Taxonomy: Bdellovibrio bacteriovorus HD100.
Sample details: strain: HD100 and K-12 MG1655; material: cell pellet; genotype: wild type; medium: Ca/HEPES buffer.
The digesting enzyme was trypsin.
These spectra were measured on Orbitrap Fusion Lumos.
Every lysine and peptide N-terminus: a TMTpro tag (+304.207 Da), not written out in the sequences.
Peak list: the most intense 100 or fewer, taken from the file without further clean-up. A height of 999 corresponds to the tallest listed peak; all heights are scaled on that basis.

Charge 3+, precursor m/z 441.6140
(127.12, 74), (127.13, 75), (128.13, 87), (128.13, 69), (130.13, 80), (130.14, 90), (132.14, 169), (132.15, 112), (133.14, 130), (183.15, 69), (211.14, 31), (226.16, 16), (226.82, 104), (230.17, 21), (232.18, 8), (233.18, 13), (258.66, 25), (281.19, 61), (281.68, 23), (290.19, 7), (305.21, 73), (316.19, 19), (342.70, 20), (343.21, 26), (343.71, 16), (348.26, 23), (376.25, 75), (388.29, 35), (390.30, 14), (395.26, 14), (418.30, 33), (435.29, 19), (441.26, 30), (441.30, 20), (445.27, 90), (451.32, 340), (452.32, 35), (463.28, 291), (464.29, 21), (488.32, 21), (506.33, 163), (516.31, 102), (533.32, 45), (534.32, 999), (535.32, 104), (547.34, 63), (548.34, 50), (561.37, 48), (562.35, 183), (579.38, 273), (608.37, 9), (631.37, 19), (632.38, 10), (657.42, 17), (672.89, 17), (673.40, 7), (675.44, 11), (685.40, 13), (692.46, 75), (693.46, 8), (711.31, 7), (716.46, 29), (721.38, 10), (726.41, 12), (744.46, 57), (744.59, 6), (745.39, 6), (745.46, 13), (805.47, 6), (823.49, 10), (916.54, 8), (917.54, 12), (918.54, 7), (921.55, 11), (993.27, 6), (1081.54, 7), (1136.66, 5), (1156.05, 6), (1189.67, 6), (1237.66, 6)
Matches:
1. ASAPLQK (99%)
Modified residues: only the fixed ones
Theoretical neutral mass: 1321.8215 Da
Mass error: -1.0 ppm
Matched intensity: 83%
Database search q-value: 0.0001
From protein: LysM domain-containing protein (Bd0063, Q6MRL4)
Residues: 171-177
Taxon: Bdellovibrio bacteriovorus
Residues whose order the peaks leave open: none
Assigned peaks: {"451.32": "y1", "226.16": "y1²⁺", "579.38": "y2", "290.19": "y2²⁺", "692.46": "y3", "395.26": "y4²⁺", "376.25": "b1", "463.28": "b2", "534.32": "b3", "631.37": "b4", "744.46": "b5", "561.37": "y2-H2O", "562.35": "y2-NH3", "281.68": "y2-NH3²⁺", "675.44": "y3-NH3", "445.27": "b2-H2O", "516.31": "b3-H2O", "348.26": "a1", "435.29": "a2", "506.33": "a3", "716.46": "a5", "183.15": "int. PL-CO", "211.14": "int. PL", "305.21": "tag ion", "127.12": "tag reporter", "127.13": "tag reporter", "128.13": "tag reporter", "128.13": "tag reporter", "130.13": "tag reporter", "130.14": "tag reporter", "132.14": "tag reporter", "132.15": "tag reporter", "133.14": "tag reporter", "452.32": "y1+i", "464.29": "b2+i", "535.32": "b3+i", "632.38": "b4+i", "693.46": "y3+i", "745.46": "b5+i"}